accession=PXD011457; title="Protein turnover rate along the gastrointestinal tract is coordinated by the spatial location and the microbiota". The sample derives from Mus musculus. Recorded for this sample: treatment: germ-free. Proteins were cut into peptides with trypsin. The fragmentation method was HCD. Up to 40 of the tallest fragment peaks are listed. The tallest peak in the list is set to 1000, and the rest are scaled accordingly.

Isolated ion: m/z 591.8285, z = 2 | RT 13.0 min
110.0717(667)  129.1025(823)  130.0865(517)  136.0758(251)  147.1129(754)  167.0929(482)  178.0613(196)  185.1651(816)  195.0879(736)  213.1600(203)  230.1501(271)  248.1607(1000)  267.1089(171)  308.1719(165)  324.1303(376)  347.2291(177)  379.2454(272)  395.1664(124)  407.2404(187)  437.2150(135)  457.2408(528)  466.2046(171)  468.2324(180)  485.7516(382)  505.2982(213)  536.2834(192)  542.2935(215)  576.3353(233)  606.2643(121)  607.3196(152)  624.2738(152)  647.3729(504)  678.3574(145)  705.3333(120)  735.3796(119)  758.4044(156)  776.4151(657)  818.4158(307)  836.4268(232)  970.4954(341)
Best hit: VLGHEAAGTVTK
Reliability: 99%
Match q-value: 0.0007
From protein: Sorbitol dehydrogenase (Sord, Q64442)
Location: 67-78
Protein's organism: Mus musculus
Precursor neutral mass: 1181.642 Da
Termini: one end was not made by the enzyme
Residues whose order the peaks leave open: none
Peak annotations:
ion	m/z
y2	248.1607
y1-H2O	129.1025
a2	185.1651
y1	147.1129
GH internal	195.0879
immonium H	110.0717
y8	776.4151
y9++	457.2408
y1-NH3	130.0865
y7	647.3729
GH-CO internal	167.0929
y10++	485.7516
GHE internal	324.1303
y10	970.4954
b9-H2O	818.4158
a4	379.2454
y2-H2O	230.1501
y6	576.3353
b9	836.4268
y11++	542.2935
y5	505.2982
b2	213.1600
b5	536.2834
b4	407.2404
y3	347.2291
HE internal	267.1089
LGH internal	308.1719
y8-H2O	758.4044
b6	607.3196
b7	678.3574
LGHE internal	437.2150
GHEA internal	395.1664
b8	735.3796